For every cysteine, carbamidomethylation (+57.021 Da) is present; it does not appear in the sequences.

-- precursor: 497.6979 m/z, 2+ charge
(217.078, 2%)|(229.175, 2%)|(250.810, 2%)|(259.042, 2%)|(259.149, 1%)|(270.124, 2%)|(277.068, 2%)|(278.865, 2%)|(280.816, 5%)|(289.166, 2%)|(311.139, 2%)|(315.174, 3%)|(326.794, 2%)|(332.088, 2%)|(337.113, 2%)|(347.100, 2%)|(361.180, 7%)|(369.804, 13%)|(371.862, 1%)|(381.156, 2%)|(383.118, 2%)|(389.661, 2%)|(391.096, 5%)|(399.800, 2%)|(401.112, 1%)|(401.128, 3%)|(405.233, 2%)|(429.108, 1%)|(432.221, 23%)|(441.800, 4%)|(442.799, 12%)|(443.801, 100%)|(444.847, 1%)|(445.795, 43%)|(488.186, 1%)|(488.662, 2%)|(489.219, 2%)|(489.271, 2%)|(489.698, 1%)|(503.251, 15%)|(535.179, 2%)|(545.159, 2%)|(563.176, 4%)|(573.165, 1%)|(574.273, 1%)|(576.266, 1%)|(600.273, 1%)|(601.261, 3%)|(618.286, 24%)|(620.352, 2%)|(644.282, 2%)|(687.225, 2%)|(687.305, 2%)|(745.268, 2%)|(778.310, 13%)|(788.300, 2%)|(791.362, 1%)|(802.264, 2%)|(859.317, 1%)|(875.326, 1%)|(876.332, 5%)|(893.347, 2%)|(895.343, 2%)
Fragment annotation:
- y_3, 361.180
- y_4, 432.221
- y_5, 503.251
- y_6, 618.286
- y_7, 778.310
- y_7^2, 389.661
- y_8, 893.347
- b_2, 217.078
- b_5, 563.176
- y_6-18, 600.273
- y_6-17, 601.261
- y_8-18, 875.326
- y_8-17, 876.332
- b_5-18, 545.159
- b_8-18, 802.264
- a_5, 535.179
- int. CDA, 347.100
Rank 1: TDCDAAADR
How sure: near certain
Mods: only the fixed ones | Formula: C36H59N13O18S | Precursor mass error: -0.9 ppm | Share of listed intensity explained: 30% | Bonds covered: 6 of 8 | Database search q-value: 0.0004 | Source protein: Exopolyphosphatase GppA (CCNA_01686, A0A0H3C8J7) | Measured neutral mass: 993.381 Da

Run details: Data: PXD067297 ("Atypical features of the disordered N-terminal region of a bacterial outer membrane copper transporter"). Organism: Caulobacter vibrioides NA1000. The sample: strain: NA1000; medium: PYE. The proteins had been digested by trypsin. MS/MS acquired on timsTOF Pro.